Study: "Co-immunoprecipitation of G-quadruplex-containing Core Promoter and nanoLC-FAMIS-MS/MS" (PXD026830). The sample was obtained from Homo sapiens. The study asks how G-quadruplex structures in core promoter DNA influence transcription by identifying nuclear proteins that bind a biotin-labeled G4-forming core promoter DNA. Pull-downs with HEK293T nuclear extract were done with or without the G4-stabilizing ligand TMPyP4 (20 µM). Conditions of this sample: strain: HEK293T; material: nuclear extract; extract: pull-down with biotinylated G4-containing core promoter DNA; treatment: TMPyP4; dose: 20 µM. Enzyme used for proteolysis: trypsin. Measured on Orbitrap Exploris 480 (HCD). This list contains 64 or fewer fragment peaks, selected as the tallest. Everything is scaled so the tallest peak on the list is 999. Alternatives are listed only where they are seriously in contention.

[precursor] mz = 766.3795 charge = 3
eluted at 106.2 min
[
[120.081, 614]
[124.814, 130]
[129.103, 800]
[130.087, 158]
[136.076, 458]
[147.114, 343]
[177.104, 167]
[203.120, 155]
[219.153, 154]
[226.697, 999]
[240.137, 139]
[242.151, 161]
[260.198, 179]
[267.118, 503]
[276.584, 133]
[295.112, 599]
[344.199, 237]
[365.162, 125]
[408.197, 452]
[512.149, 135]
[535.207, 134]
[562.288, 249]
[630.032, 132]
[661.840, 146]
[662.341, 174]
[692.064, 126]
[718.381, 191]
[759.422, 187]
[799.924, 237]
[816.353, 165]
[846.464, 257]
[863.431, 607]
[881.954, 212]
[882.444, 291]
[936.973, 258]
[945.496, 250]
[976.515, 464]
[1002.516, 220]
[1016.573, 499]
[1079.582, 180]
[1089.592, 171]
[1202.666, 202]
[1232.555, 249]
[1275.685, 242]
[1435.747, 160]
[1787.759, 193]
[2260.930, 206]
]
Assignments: y1 +K = 147.114, y2 +L = 260.198, y9 = 1079.582, y11++ +NE = 661.840, y12 +L = 1435.747, y12++ = 718.381, y13++ +Y = 799.924, b2 +M(ox)F = 295.112, b3 +L = 408.197, y1-H2O = 129.103, y1-NH3 = 130.087, y15-NH3++ = 936.973, b3-CH4SO = 344.199, a2 = 267.118, imm F = 120.081, imm Y = 136.076, y11++ isotope = 662.341
Rank 1: M(ox)FLQYYLNEQGDRVYTLK [fairly high, 90%]
Molecular formula: C105H157N25O31S
Mass error: -1.4 ppm
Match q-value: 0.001
Species: Homo sapiens
Observed mass: 2296.117 Da